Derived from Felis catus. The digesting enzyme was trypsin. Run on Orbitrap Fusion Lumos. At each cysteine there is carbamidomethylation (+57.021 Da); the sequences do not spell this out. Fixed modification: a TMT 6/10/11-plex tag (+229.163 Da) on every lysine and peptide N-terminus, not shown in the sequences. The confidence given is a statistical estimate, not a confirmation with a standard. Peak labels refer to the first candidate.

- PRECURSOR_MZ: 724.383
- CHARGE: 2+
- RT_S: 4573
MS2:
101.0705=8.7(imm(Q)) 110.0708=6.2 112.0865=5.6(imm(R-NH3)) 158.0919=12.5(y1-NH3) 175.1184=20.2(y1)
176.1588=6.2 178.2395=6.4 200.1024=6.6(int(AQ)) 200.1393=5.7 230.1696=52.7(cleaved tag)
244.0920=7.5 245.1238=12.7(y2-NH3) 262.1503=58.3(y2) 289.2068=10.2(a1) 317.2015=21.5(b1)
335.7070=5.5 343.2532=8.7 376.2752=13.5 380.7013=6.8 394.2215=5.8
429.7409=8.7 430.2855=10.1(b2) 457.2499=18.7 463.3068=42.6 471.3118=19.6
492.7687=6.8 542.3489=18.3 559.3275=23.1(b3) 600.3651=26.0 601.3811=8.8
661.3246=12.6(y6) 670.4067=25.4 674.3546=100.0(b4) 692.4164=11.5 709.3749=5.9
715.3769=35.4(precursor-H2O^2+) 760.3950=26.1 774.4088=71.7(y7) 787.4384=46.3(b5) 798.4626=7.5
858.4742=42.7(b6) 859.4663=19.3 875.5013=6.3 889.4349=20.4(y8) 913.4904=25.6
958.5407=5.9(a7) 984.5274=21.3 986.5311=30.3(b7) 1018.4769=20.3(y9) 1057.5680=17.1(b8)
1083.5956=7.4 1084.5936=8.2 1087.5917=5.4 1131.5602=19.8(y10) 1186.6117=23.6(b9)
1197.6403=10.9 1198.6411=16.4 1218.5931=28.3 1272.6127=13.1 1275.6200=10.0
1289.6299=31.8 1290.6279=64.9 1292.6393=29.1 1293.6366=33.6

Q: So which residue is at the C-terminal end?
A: Arginine, R.

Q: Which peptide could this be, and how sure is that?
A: SLEDLAQAESR
Assignment confidence: near certain
Competing matches: none close

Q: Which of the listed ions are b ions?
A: b1, b2, b3, b4, b5, b6, b7, b8 and b9.

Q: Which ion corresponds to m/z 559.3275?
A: The ion b3 accounts for m/z 559.3275: the first 3 residues (SLE), charge 1+.